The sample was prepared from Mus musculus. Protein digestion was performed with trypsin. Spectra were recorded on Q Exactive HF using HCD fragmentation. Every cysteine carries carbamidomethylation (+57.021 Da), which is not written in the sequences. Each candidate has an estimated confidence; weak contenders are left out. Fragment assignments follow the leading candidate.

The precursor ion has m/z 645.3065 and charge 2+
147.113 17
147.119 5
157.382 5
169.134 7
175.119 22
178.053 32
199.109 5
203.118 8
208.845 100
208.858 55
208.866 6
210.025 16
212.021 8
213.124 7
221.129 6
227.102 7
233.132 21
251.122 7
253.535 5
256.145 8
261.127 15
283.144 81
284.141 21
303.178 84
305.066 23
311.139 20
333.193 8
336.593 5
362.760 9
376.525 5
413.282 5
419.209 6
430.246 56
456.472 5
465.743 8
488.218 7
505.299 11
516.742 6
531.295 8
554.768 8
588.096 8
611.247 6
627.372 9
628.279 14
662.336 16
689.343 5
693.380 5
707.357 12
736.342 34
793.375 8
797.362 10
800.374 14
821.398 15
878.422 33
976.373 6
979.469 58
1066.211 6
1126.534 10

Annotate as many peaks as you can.
147.113 = y1 | 505.299 = y5 | 707.357 = y7 | 821.398 = y8 | 878.422 = y9 | 979.469 = y10 | 1126.534 = y11 | 311.139 = b2 | 689.343 = y7-H2O | 554.768 = y11-H2O++ | 283.144 = a2

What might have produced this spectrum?
- YFTGNSDGSTIK | 0.99

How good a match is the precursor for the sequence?
Error +3.8 ppm vs. calculated m/z 645.3040.

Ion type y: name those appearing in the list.
y1, y5, y7, y8, y9, y10 and y11.

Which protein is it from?
Coagulation factor V (F5, O88783), residues 1976 to 1987.